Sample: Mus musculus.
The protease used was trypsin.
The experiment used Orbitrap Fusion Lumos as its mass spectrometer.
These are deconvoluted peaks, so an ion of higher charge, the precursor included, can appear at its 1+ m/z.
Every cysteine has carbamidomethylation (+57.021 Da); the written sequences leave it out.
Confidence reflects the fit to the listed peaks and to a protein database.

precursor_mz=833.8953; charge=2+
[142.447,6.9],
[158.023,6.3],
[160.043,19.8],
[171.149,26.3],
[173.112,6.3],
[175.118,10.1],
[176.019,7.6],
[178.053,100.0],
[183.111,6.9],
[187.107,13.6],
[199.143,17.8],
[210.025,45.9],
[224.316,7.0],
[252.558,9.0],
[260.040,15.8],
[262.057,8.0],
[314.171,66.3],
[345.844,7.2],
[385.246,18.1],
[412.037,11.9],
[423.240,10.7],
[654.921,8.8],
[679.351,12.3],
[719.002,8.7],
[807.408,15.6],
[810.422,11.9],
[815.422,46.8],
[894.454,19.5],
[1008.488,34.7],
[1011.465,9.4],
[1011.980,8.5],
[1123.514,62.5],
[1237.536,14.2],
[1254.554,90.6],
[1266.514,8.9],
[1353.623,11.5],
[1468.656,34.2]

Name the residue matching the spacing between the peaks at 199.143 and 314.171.
Subtraction gives 115.028, which matches the residue mass of aspartate (D) (115.027).

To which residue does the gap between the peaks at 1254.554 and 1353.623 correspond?
gap=99.069; residue=valine (V); residue mass=99.068

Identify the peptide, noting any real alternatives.
VVDVMDNSQQQTFR, 99%

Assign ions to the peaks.
175.12 -> y1; 423.24 -> y3; 679.35 -> y5; 807.41 -> y6; 894.45 -> y7; 1008.49 -> y8; 1123.51 -> y9; 1254.55 -> y10; 1353.62 -> y11; 1468.66 -> y12; 199.14 -> b2; 314.17 -> b3; 1237.54 -> y10-NH3; 171.15 -> a2